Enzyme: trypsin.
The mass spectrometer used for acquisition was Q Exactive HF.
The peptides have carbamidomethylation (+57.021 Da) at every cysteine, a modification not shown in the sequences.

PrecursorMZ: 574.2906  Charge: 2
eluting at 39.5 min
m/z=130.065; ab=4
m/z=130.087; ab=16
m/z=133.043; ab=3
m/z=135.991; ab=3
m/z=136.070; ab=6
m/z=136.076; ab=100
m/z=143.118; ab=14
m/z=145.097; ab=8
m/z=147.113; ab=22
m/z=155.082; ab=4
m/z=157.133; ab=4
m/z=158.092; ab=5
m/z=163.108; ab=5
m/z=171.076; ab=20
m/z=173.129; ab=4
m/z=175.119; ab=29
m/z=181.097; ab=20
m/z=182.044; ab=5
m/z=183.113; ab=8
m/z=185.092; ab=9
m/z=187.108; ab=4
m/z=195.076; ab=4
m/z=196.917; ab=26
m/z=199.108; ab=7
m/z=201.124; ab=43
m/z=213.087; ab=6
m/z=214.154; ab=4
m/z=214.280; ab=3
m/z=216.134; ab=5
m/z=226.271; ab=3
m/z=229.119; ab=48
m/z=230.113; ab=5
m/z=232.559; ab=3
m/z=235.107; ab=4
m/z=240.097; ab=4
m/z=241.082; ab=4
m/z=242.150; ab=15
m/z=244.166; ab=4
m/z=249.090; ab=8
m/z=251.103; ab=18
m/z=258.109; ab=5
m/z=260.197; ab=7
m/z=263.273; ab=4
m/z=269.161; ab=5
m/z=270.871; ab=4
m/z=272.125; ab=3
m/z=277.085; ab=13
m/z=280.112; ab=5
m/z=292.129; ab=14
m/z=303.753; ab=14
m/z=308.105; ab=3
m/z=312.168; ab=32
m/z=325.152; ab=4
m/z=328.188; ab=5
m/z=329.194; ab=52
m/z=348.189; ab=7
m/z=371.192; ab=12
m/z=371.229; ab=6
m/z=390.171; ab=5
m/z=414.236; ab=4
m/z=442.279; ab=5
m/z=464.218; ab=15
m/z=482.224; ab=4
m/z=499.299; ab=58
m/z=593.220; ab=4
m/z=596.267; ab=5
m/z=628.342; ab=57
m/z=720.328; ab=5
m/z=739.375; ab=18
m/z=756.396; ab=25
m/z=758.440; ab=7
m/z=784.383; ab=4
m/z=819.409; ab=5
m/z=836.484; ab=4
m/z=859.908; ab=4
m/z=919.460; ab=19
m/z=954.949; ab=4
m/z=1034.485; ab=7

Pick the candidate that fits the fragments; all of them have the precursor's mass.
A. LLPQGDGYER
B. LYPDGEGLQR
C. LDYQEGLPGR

Option C.

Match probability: 99%
Annotated peaks: 136.076 [imm(Y)], 499.299 [y5], 628.342 [y6], 329.194 [y3], 229.119 [b2], 201.124 [a2], 312.168 [y3-NH3], 175.119 [y1], 756.396 [y7], 919.460 [y8], 739.375 [y7-NH3], 292.129 [internal YQ], 1034.485 [y9], 158.092 [y1-NH3], 258.109 [internal QE], 230.113 [internal QE-CO], 442.279 [y4], 155.082 [internal PG], 240.097 [internal QE-H2O]